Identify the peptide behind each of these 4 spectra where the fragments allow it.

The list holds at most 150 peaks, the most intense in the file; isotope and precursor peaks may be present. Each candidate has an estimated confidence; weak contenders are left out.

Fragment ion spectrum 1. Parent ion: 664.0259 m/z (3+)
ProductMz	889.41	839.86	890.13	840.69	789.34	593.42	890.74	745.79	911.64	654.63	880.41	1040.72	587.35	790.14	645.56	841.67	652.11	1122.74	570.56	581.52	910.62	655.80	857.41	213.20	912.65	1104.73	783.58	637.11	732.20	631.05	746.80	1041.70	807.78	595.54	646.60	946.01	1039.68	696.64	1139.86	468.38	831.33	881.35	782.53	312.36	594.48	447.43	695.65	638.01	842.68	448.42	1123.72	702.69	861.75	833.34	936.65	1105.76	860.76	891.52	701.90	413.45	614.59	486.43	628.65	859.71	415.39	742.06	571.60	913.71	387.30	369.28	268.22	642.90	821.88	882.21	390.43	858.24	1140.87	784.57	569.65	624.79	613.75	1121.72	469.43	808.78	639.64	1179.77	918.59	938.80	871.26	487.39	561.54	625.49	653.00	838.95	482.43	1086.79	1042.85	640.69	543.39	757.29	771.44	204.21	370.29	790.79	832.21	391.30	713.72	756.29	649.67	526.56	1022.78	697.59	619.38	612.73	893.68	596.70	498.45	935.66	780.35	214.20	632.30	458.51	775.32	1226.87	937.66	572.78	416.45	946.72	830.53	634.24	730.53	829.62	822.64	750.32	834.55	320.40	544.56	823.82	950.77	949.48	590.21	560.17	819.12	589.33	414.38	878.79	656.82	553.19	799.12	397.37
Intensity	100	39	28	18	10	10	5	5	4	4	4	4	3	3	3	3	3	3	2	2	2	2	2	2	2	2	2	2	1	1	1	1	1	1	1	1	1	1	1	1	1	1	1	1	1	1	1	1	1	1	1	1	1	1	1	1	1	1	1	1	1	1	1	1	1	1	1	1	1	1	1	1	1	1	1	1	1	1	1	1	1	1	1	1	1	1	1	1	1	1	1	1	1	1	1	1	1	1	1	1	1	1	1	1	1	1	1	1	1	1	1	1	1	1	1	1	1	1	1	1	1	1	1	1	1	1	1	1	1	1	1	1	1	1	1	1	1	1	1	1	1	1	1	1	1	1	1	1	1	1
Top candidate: unidentified

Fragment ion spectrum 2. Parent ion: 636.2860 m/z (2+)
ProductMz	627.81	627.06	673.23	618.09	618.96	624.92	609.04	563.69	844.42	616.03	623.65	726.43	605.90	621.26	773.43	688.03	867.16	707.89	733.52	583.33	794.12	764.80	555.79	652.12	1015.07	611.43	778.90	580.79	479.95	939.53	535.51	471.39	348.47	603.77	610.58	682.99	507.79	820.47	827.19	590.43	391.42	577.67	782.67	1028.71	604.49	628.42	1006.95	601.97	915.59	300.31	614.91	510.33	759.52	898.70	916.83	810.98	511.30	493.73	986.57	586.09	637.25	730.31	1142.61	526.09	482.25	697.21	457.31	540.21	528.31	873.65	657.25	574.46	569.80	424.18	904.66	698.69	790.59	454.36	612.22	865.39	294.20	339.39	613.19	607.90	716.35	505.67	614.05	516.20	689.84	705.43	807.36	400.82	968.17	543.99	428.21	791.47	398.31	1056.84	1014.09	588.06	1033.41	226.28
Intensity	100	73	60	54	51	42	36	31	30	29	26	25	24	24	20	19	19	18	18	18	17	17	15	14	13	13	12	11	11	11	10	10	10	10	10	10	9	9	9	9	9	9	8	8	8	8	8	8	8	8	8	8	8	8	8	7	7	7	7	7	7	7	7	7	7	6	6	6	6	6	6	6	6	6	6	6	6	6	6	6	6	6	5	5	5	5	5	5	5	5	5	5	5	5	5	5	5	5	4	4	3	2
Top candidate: ENLAAGDHSSDR, doubtful, 25%
Fragment ions: 716.35 y6, 773.43 y7, 844.42 y8, 1028.71 y10, 1142.61 y11, 428.21 b4, 583.33 y5-H2O, 226.28 b2-H2O, 482.25 b5-NH3, 471.39 a5, 627.06 precursor-H2O²⁺

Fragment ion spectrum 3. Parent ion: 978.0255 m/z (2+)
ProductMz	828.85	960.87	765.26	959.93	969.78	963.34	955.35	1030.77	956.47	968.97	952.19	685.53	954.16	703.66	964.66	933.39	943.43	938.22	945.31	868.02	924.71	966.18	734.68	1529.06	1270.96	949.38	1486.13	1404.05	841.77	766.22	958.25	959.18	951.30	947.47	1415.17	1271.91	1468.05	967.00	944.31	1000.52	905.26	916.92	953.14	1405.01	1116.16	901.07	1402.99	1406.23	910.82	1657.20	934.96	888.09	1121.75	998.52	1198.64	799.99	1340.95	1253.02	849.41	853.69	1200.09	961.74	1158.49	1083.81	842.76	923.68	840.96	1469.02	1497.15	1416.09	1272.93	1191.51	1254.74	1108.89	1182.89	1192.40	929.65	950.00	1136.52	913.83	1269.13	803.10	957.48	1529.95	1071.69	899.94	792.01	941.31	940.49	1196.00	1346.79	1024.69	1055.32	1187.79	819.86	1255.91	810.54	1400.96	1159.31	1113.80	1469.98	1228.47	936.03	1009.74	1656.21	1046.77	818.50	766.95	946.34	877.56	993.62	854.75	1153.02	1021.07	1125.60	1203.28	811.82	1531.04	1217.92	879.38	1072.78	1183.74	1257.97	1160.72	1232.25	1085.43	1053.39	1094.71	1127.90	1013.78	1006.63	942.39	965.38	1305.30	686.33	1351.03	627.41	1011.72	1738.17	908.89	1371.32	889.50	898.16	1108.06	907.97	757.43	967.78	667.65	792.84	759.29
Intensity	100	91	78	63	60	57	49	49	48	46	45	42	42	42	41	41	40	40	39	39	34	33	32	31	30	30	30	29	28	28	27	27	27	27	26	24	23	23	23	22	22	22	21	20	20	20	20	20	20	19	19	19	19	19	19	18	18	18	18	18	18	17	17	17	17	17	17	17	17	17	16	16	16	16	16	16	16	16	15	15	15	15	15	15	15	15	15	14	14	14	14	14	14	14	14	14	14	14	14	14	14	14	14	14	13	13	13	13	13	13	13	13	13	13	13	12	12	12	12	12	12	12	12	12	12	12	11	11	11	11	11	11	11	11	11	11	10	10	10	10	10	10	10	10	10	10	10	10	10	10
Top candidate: WIGLASQQTERPELGAAK, doubtful, 35%
Fragment ions: 685.53 y7, 1071.69 y10, 828.85 y16²⁺, 968.97 precursor-H2O²⁺, 686.33 y7 M+1, 1072.78 y10 M+1

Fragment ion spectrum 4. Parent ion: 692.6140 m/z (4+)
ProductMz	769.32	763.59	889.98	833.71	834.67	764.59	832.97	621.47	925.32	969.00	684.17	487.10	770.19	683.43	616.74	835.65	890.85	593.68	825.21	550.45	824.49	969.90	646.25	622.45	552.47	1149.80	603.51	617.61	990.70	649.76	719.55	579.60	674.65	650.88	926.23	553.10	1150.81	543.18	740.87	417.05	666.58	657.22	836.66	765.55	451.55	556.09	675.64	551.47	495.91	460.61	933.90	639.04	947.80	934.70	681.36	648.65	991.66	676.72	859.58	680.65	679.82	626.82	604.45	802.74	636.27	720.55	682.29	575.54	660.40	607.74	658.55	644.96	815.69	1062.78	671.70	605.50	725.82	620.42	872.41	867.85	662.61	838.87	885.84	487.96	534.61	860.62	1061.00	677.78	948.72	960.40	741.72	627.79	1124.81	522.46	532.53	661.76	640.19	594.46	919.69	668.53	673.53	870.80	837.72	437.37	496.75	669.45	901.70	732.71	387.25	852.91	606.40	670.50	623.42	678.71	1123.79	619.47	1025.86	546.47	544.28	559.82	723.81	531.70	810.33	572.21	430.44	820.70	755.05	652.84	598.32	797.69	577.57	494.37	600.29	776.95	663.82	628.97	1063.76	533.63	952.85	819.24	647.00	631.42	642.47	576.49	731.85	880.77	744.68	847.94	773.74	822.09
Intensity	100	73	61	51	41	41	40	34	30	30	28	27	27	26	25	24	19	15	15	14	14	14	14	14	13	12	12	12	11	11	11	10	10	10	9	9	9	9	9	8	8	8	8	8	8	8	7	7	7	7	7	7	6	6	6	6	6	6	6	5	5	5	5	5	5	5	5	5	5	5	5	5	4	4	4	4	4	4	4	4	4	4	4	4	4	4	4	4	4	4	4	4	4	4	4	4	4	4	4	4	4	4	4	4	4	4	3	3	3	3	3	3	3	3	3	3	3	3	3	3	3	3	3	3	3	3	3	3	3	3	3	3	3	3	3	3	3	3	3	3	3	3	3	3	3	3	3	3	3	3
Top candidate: GHINPEALSALQGQEQGLVEHGELIK, leaning, 65%
Fragment ions: 740.87 y13²⁺, 769.32 y14²⁺, 832.97 y15²⁺, 925.32 y17²⁺, 969.00 y18²⁺, 646.25 y18³⁺, 417.05 b8²⁺, 990.70 b10, 552.47 b11²⁺, 991.66 b10 M+1

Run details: Organism of origin: Selaginella moellendorffii. Digestion of the proteins employed trypsin. Mass spectrometer: Orbitrap Fusion Lumos. The fragment scans are low resolution (about ±0.5 m/z).